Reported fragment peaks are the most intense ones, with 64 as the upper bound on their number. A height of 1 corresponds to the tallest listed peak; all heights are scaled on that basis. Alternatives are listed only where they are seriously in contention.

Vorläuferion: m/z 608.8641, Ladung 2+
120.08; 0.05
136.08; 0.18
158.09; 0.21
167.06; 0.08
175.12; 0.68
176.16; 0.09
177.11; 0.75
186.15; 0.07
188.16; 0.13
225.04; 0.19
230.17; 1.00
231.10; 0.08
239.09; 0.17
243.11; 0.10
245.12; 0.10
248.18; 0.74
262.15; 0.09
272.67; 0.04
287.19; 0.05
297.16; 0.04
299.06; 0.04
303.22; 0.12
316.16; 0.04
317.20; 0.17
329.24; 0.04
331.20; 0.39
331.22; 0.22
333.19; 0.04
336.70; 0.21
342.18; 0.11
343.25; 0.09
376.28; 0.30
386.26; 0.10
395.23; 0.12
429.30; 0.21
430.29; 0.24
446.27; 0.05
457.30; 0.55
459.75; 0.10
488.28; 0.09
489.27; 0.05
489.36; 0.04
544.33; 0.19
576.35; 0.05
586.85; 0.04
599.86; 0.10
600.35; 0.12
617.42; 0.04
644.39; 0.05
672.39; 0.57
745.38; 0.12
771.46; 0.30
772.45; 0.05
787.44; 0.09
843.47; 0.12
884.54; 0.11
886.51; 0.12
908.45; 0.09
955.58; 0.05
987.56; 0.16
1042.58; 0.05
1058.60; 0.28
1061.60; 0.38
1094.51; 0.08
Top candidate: [+229.1629]-TVNQVLASR
Certainty: 99%
Mods: a TMT 6/10/11-plex tag on the N-terminus | Formula: C49[13C]4H94N15[15N]O16 | Matched intensity: 41% | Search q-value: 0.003 | From protein: Protein disulfide-isomerase A6 (PDIA6, Q15084) | Species: Homo sapiens | Measured neutral mass: 1215.714 Da
Ions assigned: whole tag at 230.17, y1 at 175.12, b4 at 672.39, b5 at 771.46, b2 at 430.29, b1 at 331.22, y1-NH3 at 158.09, b3 at 544.33, a1 at 303.22, y8 at 886.51, prec-NH3^2+ at 600.35, VNQ internal at 342.18, b6 at 884.54, prec-H2O^2+ at 599.86, y2-NH3 at 245.12, y7 at 787.44, y2 at 262.15, b7 at 955.58, y4 at 446.27, a4 at 644.39, y3-NH3 at 316.16, y3 at 333.19

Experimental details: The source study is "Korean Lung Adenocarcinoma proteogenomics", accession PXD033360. The specimen is from Homo sapiens. Experimental condition: material: lung tissue; clinical group: never-smoker lung adenocarcinoma without EGFR or ALK alteration; extract: tryptic peptides, high-pH reversed-phase fraction, global proteome; fraction: 1. The digest was prepared with trypsin. The mass spectrometer used was Q Exactive, with HCD as the fragmentation method.